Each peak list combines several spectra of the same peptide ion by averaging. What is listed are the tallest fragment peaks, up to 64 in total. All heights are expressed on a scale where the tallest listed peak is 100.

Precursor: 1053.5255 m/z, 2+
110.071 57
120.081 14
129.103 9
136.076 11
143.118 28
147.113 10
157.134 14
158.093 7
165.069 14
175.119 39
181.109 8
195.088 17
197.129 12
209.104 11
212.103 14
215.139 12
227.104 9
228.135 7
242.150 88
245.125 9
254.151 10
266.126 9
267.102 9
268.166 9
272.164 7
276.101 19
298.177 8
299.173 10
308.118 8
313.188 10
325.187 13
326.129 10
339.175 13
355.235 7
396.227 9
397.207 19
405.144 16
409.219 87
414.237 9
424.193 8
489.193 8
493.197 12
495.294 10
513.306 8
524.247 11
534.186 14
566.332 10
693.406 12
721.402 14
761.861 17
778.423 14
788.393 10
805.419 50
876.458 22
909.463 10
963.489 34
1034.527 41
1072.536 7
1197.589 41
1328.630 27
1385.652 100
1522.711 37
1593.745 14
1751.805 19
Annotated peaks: 175.119 y1+, 409.219 y3+, 524.247 y4+, 805.419 y7+, 876.458 y8+, 963.489 y9+, 1034.527 y10+, 1197.589 y11+, 1328.630 y12+, 1385.652 y13+, 1522.711 y14+, 761.861 y14++, 1593.745 y15+, 1751.805 y17+, 242.150 b3+, 355.235 b4+, 513.306 b6+, 721.402 b8+, 778.423 b9+, 909.463 b10+, 158.093 y1-NH3+, 245.125 y2-NH3+, 788.393 y7-NH3+, 495.294 b6-H2O+, 566.332 b7-H2O+, 143.118 a2+, 693.406 a8+, 181.109 internal AH-CO, 195.088 internal HG, 209.104 internal AH, 254.151 internal IGT-H2O, 266.126 internal AHG, 272.164 internal IGT, 326.129 internal HGM, 397.207 internal PALD, 489.193 internal HGMY, 110.071 Imm-H, 120.081 Imm-F, 136.076 Imm-Y
Candidates, best first: {"AVAIGTAHGMYASAPALDFSR": 0.99}
Modifications: none; Monoisotopic mass: 2105.0364 Da; Explained intensity: 78%; Backbone bonds with an ion: 14 of 20; Source protein: D-tagatose-1,6-bisphosphate aldolase subunit GatY (gatY, P0C8J6); Location: 173-193; Order taken from the database: A1-A3, G5-T6, P15-L17, F19-S20

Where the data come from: The sample was obtained from Escherichia coli. Fragmentation was done with HCD.